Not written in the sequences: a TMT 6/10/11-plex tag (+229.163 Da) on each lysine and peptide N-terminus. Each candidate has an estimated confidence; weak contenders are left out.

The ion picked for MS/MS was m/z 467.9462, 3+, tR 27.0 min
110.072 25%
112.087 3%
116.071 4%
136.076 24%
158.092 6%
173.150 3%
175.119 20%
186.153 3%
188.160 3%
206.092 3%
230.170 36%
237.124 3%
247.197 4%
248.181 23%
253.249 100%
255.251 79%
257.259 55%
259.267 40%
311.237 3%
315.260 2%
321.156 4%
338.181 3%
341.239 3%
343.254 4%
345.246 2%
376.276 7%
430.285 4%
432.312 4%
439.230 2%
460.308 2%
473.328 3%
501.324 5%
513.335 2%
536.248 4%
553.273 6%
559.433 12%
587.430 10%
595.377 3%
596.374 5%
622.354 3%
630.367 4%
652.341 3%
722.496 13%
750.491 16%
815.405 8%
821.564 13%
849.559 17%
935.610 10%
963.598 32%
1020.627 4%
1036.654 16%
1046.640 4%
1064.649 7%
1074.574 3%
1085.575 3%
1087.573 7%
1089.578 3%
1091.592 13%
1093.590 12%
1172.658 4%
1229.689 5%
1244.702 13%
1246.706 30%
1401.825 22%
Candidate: KYVNTYR
Conf.: firm
Other possibilities: -
Modified residues: only the fixed ones | Elemental formula: C59[13C]8H106N14[15N]2O16 | Monoisotopic mass: 1400.8182 Da | Precursor mass error: -1.0 ppm | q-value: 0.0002 | Neutral mass: 1400.817 Da
Annotated peaks: 112.087 Imm-R-NH3; 136.076 Imm-Y; 158.092 y1-NH3+; 175.119 y1+; 230.170 tag ion; 321.156 y2-NH3+; 338.181 y2+; 439.230 y3+; 536.248 y4-NH3+; 553.273 y4+; 559.433 a1+; 587.430 b1+; 652.341 y5+; 722.496 a2+; 750.491 b2+; 815.405 y6+; 821.564 a3+; 849.559 b3+; 935.610 a4+; 963.598 b4+; 1036.654 a5+; 1046.640 b5-H2O+; 1064.649 b5+; 1401.825 parent+

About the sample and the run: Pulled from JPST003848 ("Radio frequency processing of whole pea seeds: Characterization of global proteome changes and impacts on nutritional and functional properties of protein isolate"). The analysed material came from Lathyrus oleraceus subsp. oleraceus. Experimental condition: material: seed protein isolate. Digestion of the proteins employed trypsin. The spectra were recorded on Q Exactive.